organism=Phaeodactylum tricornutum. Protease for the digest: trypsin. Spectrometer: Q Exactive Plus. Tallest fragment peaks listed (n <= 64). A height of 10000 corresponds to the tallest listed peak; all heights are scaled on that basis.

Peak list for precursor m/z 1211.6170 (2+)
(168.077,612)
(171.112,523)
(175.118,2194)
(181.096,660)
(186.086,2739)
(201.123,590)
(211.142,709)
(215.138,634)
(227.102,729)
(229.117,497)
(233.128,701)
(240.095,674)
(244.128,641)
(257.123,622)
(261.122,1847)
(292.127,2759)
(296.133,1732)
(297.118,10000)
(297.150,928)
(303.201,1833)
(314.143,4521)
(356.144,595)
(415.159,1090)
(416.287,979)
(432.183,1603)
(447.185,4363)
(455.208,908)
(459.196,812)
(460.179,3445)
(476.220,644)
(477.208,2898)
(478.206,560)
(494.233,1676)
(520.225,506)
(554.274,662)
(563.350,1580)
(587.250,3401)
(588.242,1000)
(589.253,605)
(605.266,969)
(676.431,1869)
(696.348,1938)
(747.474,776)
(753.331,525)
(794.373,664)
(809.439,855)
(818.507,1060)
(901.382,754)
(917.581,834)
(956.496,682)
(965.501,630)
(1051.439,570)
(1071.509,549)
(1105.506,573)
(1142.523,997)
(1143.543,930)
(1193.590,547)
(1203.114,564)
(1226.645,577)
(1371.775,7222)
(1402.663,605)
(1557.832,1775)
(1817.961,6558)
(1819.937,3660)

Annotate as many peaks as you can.
303.201  y3
416.287  y4
563.350  y5
676.431  y6
747.474  y7
818.507  y8
917.581  y9
1371.775  y13
1557.832  y14
1817.961  y16
186.086  b2
314.143  b3
477.208  b4
605.266  b5
1051.439  b8
168.077  b2-H2O
296.133  b3-H2O
297.118  b3-NH3
459.196  b4-H2O
460.179  b4-NH3
587.250  b5-H2O
588.242  b5-NH3
1203.114  precursor-NH3++
171.112  int. VA
201.123  int. EV-CO
227.102  int. PE
229.117  int. EV
233.128  int. PY-CO
261.122  int. PY
292.127  int. QY
356.144  int. PEE
447.185  int. PYE[+57.0215]
455.208  int. PEEV

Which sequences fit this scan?
QGQYQPYE[+57.0215]PEEVVAALFIGVK [fairly high]

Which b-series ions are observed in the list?
b2, b3, b4, b5 and b8.